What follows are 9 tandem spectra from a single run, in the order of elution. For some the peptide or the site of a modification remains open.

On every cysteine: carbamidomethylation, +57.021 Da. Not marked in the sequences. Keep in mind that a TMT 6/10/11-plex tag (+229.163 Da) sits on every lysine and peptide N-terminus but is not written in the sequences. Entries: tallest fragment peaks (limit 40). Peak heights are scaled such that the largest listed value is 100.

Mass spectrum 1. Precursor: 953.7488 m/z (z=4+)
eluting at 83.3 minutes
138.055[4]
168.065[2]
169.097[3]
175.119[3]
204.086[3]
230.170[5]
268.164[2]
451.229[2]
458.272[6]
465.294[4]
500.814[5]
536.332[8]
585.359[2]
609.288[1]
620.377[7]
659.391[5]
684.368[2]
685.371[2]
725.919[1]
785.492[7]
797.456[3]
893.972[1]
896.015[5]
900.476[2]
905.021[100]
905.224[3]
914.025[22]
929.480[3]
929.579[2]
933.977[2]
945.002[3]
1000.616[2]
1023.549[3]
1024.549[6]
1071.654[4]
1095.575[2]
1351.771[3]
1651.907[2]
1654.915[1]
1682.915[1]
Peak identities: 230.170 tag ion | 465.294 b5^2 | 500.814 b6^2 | 536.332 b7^2 | 620.377 b9^2 | 659.391 y4 | 929.579 b5 | 1000.616 b6 | 1071.654 b7
Proposed sequence: KAEAAAAPAVAPGPAQPGHVS[+79.9663]PTPATTS[+79.9663]PGEK selected as M+1
Assignment confidence: 25%
Other contenders: KAEAAAAPAVAPGPAQPGHVSPT[+79.9663]PATTS[+79.9663]PGEK selected as M+1 (10%); KAEAAAAPAVAPGPAQPGHVS[+79.9663]PT[+79.9663]PATTSPGEK selected as M+1 (5%); none of these (60%)

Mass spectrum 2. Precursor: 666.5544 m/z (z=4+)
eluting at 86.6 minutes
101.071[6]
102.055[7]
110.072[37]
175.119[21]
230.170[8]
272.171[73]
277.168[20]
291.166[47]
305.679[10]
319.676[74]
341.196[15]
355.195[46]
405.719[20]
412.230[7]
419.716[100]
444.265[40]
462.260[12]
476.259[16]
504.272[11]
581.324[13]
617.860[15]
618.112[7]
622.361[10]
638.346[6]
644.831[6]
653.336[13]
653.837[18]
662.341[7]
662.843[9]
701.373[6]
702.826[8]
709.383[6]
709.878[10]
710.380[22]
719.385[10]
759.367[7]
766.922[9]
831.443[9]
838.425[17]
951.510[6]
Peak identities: 101.071 Q immonium | 102.055 E immonium | 110.072 H immonium | 175.119 y1 | 230.170 tag ion | 272.171 y2 | 291.166 b3^2 | 319.676 b4^2 | 341.196 y3-98 | 355.195 b5^2 | 412.230 y4-98 | 419.716 b6^2 | 444.265 b2 | 476.259 b7^2 | 581.324 b3 | 638.346 b4 | 709.383 b5 | 838.425 b6 | 951.510 b7
Proposed sequence: VDHGAEIITQS[+79.9663]PSRS[+79.9663]SVAS[+79.9663]PR
Assignment confidence: 20%
Other contenders: VDHGAEIITQS[+79.9663]PSRSS[+79.9663]VAS[+79.9663]PR (15%); VDHGAEIITQS[+79.9663]PS[+79.9663]RSSVAS[+79.9663]PR (15%); VDHGAEIIT[+79.9663]QS[+79.9663]PSRSSVAS[+79.9663]PR (10%); none of these (40%)

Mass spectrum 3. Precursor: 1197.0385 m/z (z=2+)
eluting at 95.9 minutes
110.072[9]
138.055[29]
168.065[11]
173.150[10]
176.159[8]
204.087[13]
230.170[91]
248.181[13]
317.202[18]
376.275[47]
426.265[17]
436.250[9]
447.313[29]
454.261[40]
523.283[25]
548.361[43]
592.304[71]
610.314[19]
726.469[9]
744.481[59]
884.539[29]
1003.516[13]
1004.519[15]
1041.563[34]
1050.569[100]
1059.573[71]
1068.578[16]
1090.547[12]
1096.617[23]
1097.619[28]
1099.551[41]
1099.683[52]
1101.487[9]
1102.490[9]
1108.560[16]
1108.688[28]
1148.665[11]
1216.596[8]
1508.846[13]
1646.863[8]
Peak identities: 110.072 H immonium | 230.170 tag ion | 317.202 b1 | 376.275 y1 | 426.265 a2 | 436.250 b2-18 | 447.313 y2 | 454.261 b2 | 523.283 b3-18 | 548.361 y3 | 610.314 b4-98 | 726.469 y5-18 | 744.481 y5 | 884.539 y7-98 | 1096.617 y9-98 | 1097.619 y9-98 13C | 1101.487 b8-98 | 1102.490 b8-98 13C
Proposed sequence: SHSS[+79.9663]PS[+79.9663]LNPDAS[+79.9663]PVTAK
Assignment confidence: 60%
Other contenders: SHS[+79.9663]SPS[+79.9663]LNPDAS[+79.9663]PVTAK (35%)

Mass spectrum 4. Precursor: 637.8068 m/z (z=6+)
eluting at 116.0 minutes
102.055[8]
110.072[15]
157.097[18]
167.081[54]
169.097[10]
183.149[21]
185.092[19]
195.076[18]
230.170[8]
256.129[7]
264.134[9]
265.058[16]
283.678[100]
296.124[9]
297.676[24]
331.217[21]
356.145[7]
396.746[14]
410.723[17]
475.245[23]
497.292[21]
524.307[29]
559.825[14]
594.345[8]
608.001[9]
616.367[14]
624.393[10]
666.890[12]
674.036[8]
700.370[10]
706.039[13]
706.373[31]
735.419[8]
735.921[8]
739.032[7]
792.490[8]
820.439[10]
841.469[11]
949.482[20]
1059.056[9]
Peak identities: 102.055 E immonium | 110.072 H immonium | 230.170 tag ion | 256.129 int. ASP | 331.217 b1 | 356.145 int. PEE | 396.746 y7^2 | 497.292 b3-98 | 524.307 y10^2 | 559.825 y11^2 | 594.345 b4-98 | 616.367 y12^2 | 624.393 y5 | 666.890 y13^2 | 735.419 y14^2 | 735.921 y14^2 13C | 792.490 y7 | 820.439 b6-98 | 949.482 b7-98
Proposed sequence: TPS[+79.9663]PPEEPS[+79.9663]PLPS[+79.9663]PTASPNHTLAPASPAPVRPR
Assignment confidence: 25%
Other contenders: TPS[+79.9663]PPEEPS[+79.9663]PLPSPTAS[+79.9663]PNHTLAPASPAPVRPR (25%); TPS[+79.9663]PPEEPSPLPS[+79.9663]PTAS[+79.9663]PNHTLAPASPAPVRPR (25%); none of these (25%)

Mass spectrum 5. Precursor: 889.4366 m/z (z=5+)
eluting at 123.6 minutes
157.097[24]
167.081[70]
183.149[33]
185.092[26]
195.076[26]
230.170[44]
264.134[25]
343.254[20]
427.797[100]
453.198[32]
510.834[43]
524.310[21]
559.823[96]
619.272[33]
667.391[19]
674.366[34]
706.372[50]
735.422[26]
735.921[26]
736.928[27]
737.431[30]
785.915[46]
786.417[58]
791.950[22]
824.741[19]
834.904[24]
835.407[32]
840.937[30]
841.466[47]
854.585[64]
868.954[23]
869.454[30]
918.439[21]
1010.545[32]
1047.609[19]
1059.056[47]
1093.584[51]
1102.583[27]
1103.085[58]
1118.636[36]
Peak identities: 230.170 tag ion | 343.254 b1 | 427.797 b4-98^2 | 453.198 int. PPEE | 524.310 y10^2 | 559.823 y11^2 | 706.372 y20^3 | 735.422 y14^2 | 735.921 y14^2 13C | 785.915 b10-98^2 | 786.417 b10-98^2 13C | 834.904 b10^2 | 835.407 b10^2 13C | 854.585 b4-98 | 918.439 b12-17^2 | 1047.609 y10 | 1059.056 y20^2 | 1118.636 y11
Proposed sequence: IAKT[+79.9663]PS[+79.9663]PPEEPSPLPS[+79.9663]PTAS[+79.9663]PNHTLAPASPAPVRPR
Assignment confidence: 20%
Other contenders: IAKT[+79.9663]PS[+79.9663]PPEEPS[+79.9663]PLPS[+79.9663]PTASPNHTLAPASPAPVRPR (10%); IAKT[+79.9663]PS[+79.9663]PPEEPS[+79.9663]PLPSPTAS[+79.9663]PNHTLAPASPAPVRPR (10%); none of these (60%)

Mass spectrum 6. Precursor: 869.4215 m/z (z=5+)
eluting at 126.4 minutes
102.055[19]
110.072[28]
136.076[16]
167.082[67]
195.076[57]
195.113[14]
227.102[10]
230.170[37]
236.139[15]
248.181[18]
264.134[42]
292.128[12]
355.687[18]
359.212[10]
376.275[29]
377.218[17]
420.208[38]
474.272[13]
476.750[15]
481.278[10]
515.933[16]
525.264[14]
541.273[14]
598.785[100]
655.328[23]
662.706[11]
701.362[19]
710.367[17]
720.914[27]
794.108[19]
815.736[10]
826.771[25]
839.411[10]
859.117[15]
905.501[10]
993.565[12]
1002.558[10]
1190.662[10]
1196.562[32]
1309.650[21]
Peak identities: 102.055 E immonium | 136.076 Y immonium | 230.170 tag ion | 376.275 y1 | 710.367 b4 | 1196.562 b8
Proposed sequence: LVS[+79.9663]TIEEDVTVEYGADIAS[+79.9663]KEFGS[+79.9663]GFPVRDGK
Assignment confidence: 15%
Other contenders: LVS[+79.9663]TIEEDVT[+79.9663]VEYGADIAS[+79.9663]KEFGSGFPVRDGK (10%); LVS[+79.9663]TIEEDVT[+79.9663]VEYGADIASKEFGS[+79.9663]GFPVRDGK (5%); LVS[+79.9663]TIEEDVTVEY[+79.9663]GADIAS[+79.9663]KEFGSGFPVRDGK (5%); none of these (65%)

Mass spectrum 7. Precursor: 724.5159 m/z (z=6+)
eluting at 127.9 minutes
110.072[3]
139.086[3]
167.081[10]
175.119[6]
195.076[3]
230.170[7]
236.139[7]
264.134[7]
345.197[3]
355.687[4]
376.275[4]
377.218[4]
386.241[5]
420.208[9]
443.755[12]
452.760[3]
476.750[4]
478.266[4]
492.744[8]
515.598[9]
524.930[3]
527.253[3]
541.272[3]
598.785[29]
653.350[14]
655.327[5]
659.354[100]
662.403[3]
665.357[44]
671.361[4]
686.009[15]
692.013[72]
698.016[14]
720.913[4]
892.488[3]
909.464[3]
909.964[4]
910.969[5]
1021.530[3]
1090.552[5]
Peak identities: 110.072 H immonium | 230.170 tag ion | 355.687 b4^2 | 376.275 y1 | 420.208 b5^2 | 476.750 b6^2 | 541.272 b7^2 | 598.785 b8^2 | 655.327 b9^2 | 720.913 y8^2
Proposed sequence: EVHDELEDLPS[+79.9663]PPPPLS[+79.9663]PPPTTS[+79.9663]PHKQTEDK
Assignment confidence: 35%
Other contenders: EVHDELEDLPS[+79.9663]PPPPLS[+79.9663]PPPT[+79.9663]TSPHKQTEDK (5%); EVHDELEDLPS[+79.9663]PPPPLSPPPT[+79.9663]TS[+79.9663]PHKQTEDK (5%); EVHDELEDLPS[+79.9663]PPPPLS[+79.9663]PPPTT[+79.9663]SPHKQTEDK (5%); none of these (50%)

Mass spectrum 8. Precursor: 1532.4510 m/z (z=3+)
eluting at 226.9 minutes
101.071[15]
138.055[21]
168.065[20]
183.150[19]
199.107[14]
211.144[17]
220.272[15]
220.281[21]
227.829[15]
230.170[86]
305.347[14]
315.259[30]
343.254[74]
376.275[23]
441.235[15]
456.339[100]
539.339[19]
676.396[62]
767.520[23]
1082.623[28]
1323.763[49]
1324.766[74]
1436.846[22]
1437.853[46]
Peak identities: 101.071 Q immonium | 183.150 int. IP-28 | 199.107 int. PT | 211.144 int. IP | 230.170 tag ion | 315.259 a1 | 343.254 b1 | 376.275 y1 | 441.235 int. PTLE | 456.339 b2 | 539.339 y2 | 676.396 y3 | 767.520 b5 | 1082.623 b8 | 1323.763 b10 | 1324.766 b10 13C | 1436.846 b11 | 1437.853 b11 13C
Proposed sequence: IIPTLEEGLQLPS[+79.9663]PTATSQLPLESDAVECLNYQHYK selected as M+2
Assignment confidence: 35%
Other contenders: IIPTLEEGLQLPSPTATSQLPLES[+79.9663]DAVECLNYQHYK selected as M+2 (10%); IIPTLEEGLQLPSPTATS[+79.9663]QLPLESDAVECLNYQHYK selected as M+2 (10%); IIPTLEEGLQLPS[+79.9663]PTATSQLPLESDAVECLN[+0.9840]YQHYK selected as M+1 (5%); none of these (40%)

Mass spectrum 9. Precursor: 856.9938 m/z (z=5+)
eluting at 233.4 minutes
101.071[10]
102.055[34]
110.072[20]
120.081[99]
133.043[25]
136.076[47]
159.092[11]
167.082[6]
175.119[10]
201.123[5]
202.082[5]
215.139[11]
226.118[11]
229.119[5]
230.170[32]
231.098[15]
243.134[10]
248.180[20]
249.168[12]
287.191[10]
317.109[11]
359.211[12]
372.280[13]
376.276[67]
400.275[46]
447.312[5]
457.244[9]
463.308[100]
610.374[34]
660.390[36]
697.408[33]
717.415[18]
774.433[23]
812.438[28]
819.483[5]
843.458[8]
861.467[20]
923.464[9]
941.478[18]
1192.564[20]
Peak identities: 102.055 E immonium | 120.081 F immonium | 133.043 C(cam) immonium | 136.076 Y immonium | 201.123 int. VT | 202.082 int. SN | 215.139 int. EL-28 | 229.119 int. ID | 230.170 tag ion | 243.134 int. EL | 287.191 b1 | 317.109 int. SND | 372.280 a2 | 376.276 y1 | 400.275 b2 | 463.308 y2 | 610.374 y3 | 660.390 b4 | 697.408 y4 | 717.415 b5 | 774.433 b6 | 812.438 y5 | 843.458 b7-18 | 861.467 b7 | 923.464 y6-18 | 941.478 y6 | 1192.564 b11
Proposed sequence: GLPYGGSCGGGIDGGGSSVTTSGEFSNDIT[+79.9663]ELEDSFSK selected as M+1
Assignment confidence: 15%
Other contenders: GLPYGGSCGGGIDGGGSS[+79.9663]VTTSGEFSNDITELEDSFSK selected as M+1 (15%); GLPYGGSCGGGIDGGGS[+79.9663]SVTTSGEFSNDITELEDSFSK selected as M+1 (15%); GLPYGGSCGGGIDGGGSSVTTS[+79.9663]GEFSNDITELEDSFSK selected as M+1 (15%); none of these (40%)

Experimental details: Biological source: Mus musculus. The sample: method: TMT labelled, phosphopeptide enrichment, LC-MS/MS. Digestion protease: trypsin. Acquired with HCD fragmentation.